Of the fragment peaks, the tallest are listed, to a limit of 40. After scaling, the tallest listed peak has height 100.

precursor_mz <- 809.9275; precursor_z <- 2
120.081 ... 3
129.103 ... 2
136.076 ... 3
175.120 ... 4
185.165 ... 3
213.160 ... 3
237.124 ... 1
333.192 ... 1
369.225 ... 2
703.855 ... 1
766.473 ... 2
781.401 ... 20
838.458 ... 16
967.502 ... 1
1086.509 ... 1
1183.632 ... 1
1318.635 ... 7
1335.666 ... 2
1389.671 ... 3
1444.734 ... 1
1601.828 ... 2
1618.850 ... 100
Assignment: VIAPWRDPTFFNR
Reliability: highly likely, 90%
Elemental formula: C77H111N21O18; Calculated monoisotopic mass: 1617.8416 Da; Matched intensity: 91%; Backbone bonds with an ion: 5 of 12; Precursor neutral mass: 1617.840 Da; Residues the ladder does not order: V1-I2, P4-D7, P8-F10, F11-N12
Annotation:
1618.850: p
781.401: y6
838.458: b7
1318.635: y10-NH3
175.120: y1
1389.671: y11-NH3
185.165: a2
213.160: b2
120.081: Imm-F
1335.666: y10
1444.734: b12
703.855: y11++
1183.632: b10

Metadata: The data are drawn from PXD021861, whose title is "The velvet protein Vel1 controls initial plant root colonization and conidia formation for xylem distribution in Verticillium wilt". The sample was obtained from Verticillium dahliae JR2. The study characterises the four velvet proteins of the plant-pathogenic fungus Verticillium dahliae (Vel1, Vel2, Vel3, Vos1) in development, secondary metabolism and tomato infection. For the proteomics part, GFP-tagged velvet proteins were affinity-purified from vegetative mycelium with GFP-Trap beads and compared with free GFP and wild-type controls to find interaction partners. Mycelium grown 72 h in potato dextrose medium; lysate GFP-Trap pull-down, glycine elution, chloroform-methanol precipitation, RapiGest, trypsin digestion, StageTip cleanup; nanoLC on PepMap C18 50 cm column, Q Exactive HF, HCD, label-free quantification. The sample: strain: JR2; material: mycelium; medium: potato dextrose medium; time: 72 h growth; extract: GFP-Trap affinity pull-down. Proteins were digested with trypsin. The mass spectrometer used for acquisition was Q Exactive HF. The peak lists were processed by MaxQuant, which moves fragments of known charge to their 1+ m/z.